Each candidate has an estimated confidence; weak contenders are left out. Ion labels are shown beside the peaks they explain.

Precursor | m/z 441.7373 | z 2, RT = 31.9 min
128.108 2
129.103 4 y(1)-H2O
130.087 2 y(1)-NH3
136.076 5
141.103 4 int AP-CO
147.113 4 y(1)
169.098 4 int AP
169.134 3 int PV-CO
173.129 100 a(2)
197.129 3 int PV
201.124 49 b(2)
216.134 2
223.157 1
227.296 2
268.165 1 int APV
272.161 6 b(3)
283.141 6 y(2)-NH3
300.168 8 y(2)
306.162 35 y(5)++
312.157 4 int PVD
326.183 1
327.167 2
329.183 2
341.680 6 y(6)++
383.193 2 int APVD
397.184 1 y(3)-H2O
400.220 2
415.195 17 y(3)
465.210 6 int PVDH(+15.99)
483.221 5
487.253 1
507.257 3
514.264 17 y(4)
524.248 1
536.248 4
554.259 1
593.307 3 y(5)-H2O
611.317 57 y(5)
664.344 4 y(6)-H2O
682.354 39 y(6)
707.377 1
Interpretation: SIAPVDH(+15.99)K, probability 90%
Chemical formula: C38H63N11O13
Share of listed intensity explained: 91%
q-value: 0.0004
Order not shown by the fragments: S1-I2

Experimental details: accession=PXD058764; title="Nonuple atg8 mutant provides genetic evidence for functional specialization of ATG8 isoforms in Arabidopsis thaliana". The sample derives from Arabidopsis thaliana. Sample conditions: strain: Col-0; material: seedlings, 7-day-old; extract: streptavidin pull-down of biotinylated proteins, on-bead trypsin digest. The proteins had been digested by trypsin. Which instrument and fragmentation? Orbitrap Exploris 480 and HCD.